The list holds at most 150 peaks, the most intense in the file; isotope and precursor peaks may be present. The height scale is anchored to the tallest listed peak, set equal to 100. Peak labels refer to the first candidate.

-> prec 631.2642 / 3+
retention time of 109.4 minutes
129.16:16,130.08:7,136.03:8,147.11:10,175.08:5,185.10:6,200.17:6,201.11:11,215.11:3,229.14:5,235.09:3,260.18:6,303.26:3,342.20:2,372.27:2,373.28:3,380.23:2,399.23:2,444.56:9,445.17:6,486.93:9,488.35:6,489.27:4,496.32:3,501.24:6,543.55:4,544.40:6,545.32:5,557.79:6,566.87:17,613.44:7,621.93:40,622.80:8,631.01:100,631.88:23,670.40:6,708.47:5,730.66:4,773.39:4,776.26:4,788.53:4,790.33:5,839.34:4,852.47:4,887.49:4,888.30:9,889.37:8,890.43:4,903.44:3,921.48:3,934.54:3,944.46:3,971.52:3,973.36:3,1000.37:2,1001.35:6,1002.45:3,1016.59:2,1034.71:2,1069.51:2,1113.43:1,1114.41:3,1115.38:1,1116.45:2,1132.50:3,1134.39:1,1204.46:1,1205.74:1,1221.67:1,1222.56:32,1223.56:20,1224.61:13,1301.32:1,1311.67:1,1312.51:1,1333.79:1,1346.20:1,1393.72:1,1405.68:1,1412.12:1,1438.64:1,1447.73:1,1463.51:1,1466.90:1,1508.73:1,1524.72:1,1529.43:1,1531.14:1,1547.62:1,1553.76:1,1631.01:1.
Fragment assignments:
- 175.08: y1
- 342.20: y2
- 399.23: y3
- 380.23: y7^2
- 887.49: y8
- 944.46: y9
- 1463.51: y15
- 372.27: b5
- 215.11: b6^2
- 566.87: b14^2
- 776.26: b19^2
- 445.17: y5-98
- 852.47: y19-18^2
- 670.40: b9-17
- 1116.45: b14-17
Suggested sequence: LGGSGGSNGSSSGKTDSGGS(+79.97)R, probability 0.70 / LGGSGGSNGSSSGKTDS(+79.97)GGSR, probability 0.15
The fragments leave the site open.
Protein's organism: Mus musculus
Measured neutral mass: 1890.771 Da

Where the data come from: Species sampled: Mus musculus. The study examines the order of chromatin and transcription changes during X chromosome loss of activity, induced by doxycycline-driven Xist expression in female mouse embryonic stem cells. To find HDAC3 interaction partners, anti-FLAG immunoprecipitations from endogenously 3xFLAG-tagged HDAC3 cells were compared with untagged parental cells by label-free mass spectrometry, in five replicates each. Sample conditions: strain: TX1072 female embryonic stem cell line or derived clone; material: embryonic stem cell nuclear extract; extract: anti-FLAG immunoprecipitation, on-bead digest. Proteins were digested with trypsin. Fragmentation was carried out by HCD, with Orbitrap Fusion as the instrument. MS2 resolution: low (0.5 m/z tolerance).